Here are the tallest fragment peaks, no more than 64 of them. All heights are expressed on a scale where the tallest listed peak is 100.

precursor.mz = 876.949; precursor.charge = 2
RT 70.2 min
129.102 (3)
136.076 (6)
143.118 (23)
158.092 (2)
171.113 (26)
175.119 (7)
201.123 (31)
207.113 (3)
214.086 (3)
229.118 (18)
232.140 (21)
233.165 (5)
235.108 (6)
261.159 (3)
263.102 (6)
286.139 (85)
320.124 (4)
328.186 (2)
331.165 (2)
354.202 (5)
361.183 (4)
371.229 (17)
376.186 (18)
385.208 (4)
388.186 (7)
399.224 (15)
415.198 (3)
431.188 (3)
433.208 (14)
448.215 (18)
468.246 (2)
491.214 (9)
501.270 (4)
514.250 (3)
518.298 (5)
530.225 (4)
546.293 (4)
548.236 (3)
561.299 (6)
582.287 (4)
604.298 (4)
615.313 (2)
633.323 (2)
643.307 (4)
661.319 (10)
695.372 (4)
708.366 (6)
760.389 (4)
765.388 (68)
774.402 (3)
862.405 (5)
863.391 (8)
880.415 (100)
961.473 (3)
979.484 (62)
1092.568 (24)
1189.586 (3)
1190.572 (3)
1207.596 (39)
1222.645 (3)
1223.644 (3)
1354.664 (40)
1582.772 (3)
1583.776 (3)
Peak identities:
a2+: 143.118
y1-NH3+: 158.092
b2+: 171.113
y1+: 175.119
internal-IS: 201.123
internal-ID: 229.118
y2+: 232.140
internal-IF-CO: 233.165
internal-FD-CO: 235.108
internal-IF: 261.159
internal-FD: 263.102
b3+: 286.139
internal-DGF: 320.124
internal-DLV: 328.186
y3+: 361.183
a4+: 371.229
internal-DIF: 376.186
internal-LVDG: 385.208
b4+: 399.224
y4-NH3+: 431.188
internal-DGFI: 433.208
y4+: 448.215
internal-DIFD: 491.214
a5+: 518.298
b5+: 546.293
y5+: 561.299
y11++: 604.298
a6+: 633.323
b6-H2O+: 643.307
b6+: 661.319
y6+: 708.366
y7+: 765.388
b7+: 774.402
y8-H2O+: 862.405
y8-NH3+: 863.391
y8+: 880.415
y9-H2O+: 961.473
y9+: 979.484
y10+: 1092.568
y11-H2O+: 1189.586
y11-NH3+: 1190.572
y11+: 1207.596
y12+: 1354.664
y14+: 1582.772
y14+ 13C: 1583.776
Hits:
1) GIDIFDLVDGFISEGR | 99%
Modifications: none
Chemical formula: C79H121N19O26
Theoretical neutral mass: 1751.8730 Da
Backbone bonds with an ion: 14 of 15
Source protein: Citrate synthase (Cthe_3027, A3DJU4)
Neutral mass: 1751.883 Da

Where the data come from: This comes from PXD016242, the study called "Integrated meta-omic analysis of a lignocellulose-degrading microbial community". Recorded for this sample: organism: SEM1b microbial consortium (Ruminiclostridium thermocellum, Coprothermobacter proteolyticus, Methanothermobacter thermautotrophicus and others); material: cells from culture; medium: spruce cellulose medium; time: 23 h. enzyme=trypsin. MS2 spectra: HCD, acquired on Q Exactive.